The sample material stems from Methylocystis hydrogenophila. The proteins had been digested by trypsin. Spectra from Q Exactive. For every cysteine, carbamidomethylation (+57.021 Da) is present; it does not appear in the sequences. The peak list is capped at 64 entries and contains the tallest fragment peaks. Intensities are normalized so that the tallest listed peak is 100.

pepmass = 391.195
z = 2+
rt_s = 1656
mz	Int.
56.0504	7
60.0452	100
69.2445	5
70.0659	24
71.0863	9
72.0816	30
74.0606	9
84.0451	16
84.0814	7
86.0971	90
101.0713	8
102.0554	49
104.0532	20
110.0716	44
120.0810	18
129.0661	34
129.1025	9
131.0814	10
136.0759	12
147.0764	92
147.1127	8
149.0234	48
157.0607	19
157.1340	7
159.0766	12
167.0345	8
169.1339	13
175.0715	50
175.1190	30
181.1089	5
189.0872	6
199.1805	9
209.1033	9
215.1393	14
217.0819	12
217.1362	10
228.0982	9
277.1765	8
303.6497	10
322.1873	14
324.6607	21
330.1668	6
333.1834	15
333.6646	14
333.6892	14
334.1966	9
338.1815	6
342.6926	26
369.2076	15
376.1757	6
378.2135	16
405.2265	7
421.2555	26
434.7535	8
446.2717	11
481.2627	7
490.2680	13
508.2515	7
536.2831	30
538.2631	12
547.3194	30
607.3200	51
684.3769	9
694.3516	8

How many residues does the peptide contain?
Residue count: 7.

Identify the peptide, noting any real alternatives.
{"SSADVFR": 0.99}

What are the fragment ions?
y1: 175.1190
y2: 322.1873
y3: 421.2555
y4: 536.2831
y5: 607.3200
y6: 694.3516
b2: 175.0715
b2-18: 157.0607
b3-18: 228.0982
a1: 60.0452
a2: 147.0764
imm. V: 72.0816
imm. F: 120.0810

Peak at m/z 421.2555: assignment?
m/z 421.2555, ion y3, the last 3 residues (VFR), charge 1+.

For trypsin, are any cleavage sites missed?
Zero missed sites.

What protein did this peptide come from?
Nitrate reductase (F7D13_10505, A0ABX6EJB3, Methylocystis rosea), residues 516 to 522.